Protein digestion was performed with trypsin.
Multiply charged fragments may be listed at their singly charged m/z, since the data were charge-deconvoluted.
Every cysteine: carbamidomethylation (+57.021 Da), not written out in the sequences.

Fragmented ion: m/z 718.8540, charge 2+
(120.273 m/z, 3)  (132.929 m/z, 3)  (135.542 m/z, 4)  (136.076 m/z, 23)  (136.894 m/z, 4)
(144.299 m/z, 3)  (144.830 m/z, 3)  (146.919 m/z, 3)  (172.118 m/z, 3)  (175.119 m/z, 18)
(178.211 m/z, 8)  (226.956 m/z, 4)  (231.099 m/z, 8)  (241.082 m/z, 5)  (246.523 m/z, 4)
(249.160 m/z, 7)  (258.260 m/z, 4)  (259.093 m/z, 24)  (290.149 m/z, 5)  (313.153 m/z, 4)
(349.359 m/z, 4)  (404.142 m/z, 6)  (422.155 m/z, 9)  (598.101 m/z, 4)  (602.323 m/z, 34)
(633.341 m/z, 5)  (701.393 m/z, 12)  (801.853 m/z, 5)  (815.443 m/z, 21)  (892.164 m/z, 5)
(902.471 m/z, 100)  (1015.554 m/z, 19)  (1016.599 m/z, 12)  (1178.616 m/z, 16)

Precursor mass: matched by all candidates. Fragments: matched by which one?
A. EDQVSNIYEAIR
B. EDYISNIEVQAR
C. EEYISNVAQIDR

C. Tally of matched b and y ions: 1 for A, 2 for B and 10 for C.

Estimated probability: 99%
Assignments: 175.119: y1+, 290.149: y2+, 602.323: y5+, 701.393: y6+, 815.443: y7+, 902.471: y8+, 1015.554: y9+, 1178.616: y10+, 259.093: b2+, 422.155: b3+, 241.082: b2-H2O+, 404.142: b3-H2O+, 231.099: a2+, 136.076: imm(Y)